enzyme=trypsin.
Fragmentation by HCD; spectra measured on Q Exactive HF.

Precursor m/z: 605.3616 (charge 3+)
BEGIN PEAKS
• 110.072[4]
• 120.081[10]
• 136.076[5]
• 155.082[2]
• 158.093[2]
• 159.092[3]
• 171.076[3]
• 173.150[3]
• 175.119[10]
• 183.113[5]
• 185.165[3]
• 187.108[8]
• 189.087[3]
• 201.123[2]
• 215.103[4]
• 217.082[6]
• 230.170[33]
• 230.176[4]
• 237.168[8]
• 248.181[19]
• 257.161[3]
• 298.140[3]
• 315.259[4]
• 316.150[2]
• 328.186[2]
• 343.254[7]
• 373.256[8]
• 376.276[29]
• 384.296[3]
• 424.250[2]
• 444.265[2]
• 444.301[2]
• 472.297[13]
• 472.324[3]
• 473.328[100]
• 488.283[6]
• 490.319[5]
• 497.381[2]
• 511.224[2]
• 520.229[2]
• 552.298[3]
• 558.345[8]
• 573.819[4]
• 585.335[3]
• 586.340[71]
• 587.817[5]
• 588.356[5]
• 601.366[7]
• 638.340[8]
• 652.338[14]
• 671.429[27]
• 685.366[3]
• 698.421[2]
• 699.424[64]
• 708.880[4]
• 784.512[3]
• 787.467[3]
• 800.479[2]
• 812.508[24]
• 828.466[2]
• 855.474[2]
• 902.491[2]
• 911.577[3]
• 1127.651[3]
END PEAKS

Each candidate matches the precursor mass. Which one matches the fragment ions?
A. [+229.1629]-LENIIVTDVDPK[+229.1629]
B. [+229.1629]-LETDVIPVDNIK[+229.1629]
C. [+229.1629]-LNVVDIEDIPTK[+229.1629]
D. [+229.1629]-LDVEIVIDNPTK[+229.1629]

Best fit: A

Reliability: 0.99
Assignments:
ion	m/z
y(2)	473.33
b(3)	586.34
b(4)	699.42
tag ion	230.17
y(1)	376.28
a(4)	671.43
b(5)	812.51
b(2)	472.30
internal-DV-28	187.11
a(3)	558.35
y(2)^2	237.17
b(1)	343.25
internal-TD	217.08
y(3)	588.36
internal-VT-18	183.11
internal-DV	215.10
a(1)	315.26
a(5)	784.51
b(8)	1127.65
internal-TD-28	189.09
internal-VTD-18	298.14
b(6)	911.58
internal-VT	201.12
a(2)	444.30
internal-VTD	316.15